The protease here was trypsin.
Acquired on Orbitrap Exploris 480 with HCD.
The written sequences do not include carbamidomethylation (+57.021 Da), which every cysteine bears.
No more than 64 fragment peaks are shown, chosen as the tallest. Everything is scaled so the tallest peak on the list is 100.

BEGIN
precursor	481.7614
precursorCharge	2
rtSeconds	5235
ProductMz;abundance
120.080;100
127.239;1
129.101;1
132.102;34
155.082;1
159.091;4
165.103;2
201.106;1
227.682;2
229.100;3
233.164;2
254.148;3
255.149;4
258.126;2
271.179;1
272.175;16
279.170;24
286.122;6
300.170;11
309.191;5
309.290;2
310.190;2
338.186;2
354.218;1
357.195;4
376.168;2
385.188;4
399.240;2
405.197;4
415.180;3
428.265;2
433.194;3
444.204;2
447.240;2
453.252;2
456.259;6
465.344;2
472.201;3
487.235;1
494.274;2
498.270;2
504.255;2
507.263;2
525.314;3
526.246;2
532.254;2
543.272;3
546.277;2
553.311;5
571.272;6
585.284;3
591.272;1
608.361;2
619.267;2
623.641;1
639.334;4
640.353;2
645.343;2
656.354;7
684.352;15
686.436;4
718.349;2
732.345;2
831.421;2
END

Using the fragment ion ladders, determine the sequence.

For precursor m/z 481.7614 and charge 2+: neutral mass 961.508 Da.

y ions: C-terminus first, starting mass water plus a proton (19.018):
y1 132.102: +113.084 = L/I
y2 279.170: +147.068 = F
y4 507.263: +228.093 = a gap consistent with D + L/I, or E + V, or M + P, or N + N
Going from the last y ion to the whole peptide (MH+): 455.25 = an unread stretch

b ladder (N-terminus first), start = proton (1.007):
b2 300.170: +299.163 = a gap consistent with L/I + W
b3 399.240: +99.070 = V
b4 456.259: +57.019 = G
b5 553.311: +97.052 = P
b6 684.352: +131.041 = M
b7 831.421: +147.069 = F
Difference between MH+ less water and the last b ion: 113.08 = L/I

Combined: [299.163]VGPMFL. These steps give only the mass of each gap. L is written for L/I.

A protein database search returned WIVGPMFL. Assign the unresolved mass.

299.163 Da is WI, whose residues add up to 299.163.
Total: 961.510 Da calculated, 961.508 Da from the precursor.

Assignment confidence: high
Annotation: 120.080 is F immonium, 132.102 is y1, 155.082 is GP internal, 159.091 is W immonium, 201.106 is PM-CO internal, 229.100 is PM internal, 254.148 is VGP internal, 272.175 is a2, 279.170 is y2, 286.122 is GPM internal, 300.170 is b2, 376.168 is PMF internal, 385.188 is VGPM internal, 399.240 is b3, 428.265 is a4, 456.259 is b4, 507.263 is y4, 525.314 is a5, 553.311 is b5, 656.354 is a6, 684.352 is b6, 831.421 is b7